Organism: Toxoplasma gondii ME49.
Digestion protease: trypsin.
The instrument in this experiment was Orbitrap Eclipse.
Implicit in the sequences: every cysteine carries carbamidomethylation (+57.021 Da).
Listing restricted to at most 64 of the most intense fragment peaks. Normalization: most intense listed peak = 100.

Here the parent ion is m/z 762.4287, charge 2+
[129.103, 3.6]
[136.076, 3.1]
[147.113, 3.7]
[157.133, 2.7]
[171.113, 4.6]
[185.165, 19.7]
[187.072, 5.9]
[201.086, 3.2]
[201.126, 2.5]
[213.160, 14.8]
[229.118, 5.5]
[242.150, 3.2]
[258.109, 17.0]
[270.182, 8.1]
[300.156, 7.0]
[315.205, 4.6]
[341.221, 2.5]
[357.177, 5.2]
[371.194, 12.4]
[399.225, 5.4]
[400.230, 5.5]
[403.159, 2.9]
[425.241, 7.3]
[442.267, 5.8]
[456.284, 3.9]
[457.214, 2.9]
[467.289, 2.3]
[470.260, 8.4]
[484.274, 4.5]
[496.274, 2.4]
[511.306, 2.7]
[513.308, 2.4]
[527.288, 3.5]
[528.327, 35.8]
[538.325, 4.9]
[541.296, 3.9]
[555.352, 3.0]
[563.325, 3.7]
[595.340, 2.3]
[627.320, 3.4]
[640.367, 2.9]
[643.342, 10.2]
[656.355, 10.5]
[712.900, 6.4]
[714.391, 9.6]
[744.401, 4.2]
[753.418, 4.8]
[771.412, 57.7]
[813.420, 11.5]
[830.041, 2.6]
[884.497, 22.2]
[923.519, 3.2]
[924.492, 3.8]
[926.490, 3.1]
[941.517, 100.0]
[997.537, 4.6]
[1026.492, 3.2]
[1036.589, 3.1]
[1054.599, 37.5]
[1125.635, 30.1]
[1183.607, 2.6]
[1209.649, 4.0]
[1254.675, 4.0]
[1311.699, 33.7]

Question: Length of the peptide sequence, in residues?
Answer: The peptide has 16 residues.

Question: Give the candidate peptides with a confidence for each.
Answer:
1) VLGEALGLGADGRPAK: 0.99

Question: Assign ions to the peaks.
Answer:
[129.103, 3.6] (y1-H2O)
[136.076, 3.1] (none)
[147.113, 3.7] (y1)
[157.133, 2.7] (none)
[171.113, 4.6] (int LG)
[185.165, 19.7] (a2)
[187.072, 5.9] (int GE)
[201.086, 3.2] (int EA)
[201.126, 2.5] (y2-NH3)
[213.160, 14.8] (b2)
[229.118, 5.5] (none)
[242.150, 3.2] (int ALG)
[258.109, 17.0] (int GEA)
[270.182, 8.1] (b3)
[300.156, 7.0] (int LGE)
[315.205, 4.6] (y3)
[341.221, 2.5] (int LGLG)
[357.177, 5.2] (int LGAD)
[371.194, 12.4] (int LGEA)
[399.225, 5.4] (b4)
[400.230, 5.5] (none)
[403.159, 2.9] (none)
[425.241, 7.3] (none)
[442.267, 5.8] (a5)
[456.284, 3.9] (none)
[457.214, 2.9] (none)
[467.289, 2.3] (none)
[470.260, 8.4] (b5)
[484.274, 4.5] (none)
[496.274, 2.4] (none)
[511.306, 2.7] (y5-NH3)
[513.308, 2.4] (none)
[527.288, 3.5] (none)
[528.327, 35.8] (y5)
[538.325, 4.9] (none)
[541.296, 3.9] (none)
[555.352, 3.0] (none)
[563.325, 3.7] (y12(2+))
[595.340, 2.3] (none)
[627.320, 3.4] (none)
[640.367, 2.9] (b7)
[643.342, 10.2] (y6)
[656.355, 10.5] (y14(2+))
[712.900, 6.4] (y15(2+))
[714.391, 9.6] (y7)
[744.401, 4.2] (none)
[753.418, 4.8] (precursor-H2O(2+))
[771.412, 57.7] (y8)
[813.420, 11.5] (none)
[830.041, 2.6] (none)
[884.497, 22.2] (y9)
[923.519, 3.2] (y10-H2O)
[924.492, 3.8] (y10-NH3)
[926.490, 3.1] (none)
[941.517, 100.0] (y10)
[997.537, 4.6] (none)
[1026.492, 3.2] (none)
[1036.589, 3.1] (y11-H2O)
[1054.599, 37.5] (y11)
[1125.635, 30.1] (y12)
[1183.607, 2.6] (none)
[1209.649, 4.0] (b13)
[1254.675, 4.0] (y13)
[1311.699, 33.7] (y14)

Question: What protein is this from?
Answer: Uncharacterized protein (TGME49_229640, S8F075), residues 674 to 689.

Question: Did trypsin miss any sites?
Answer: Count: 0.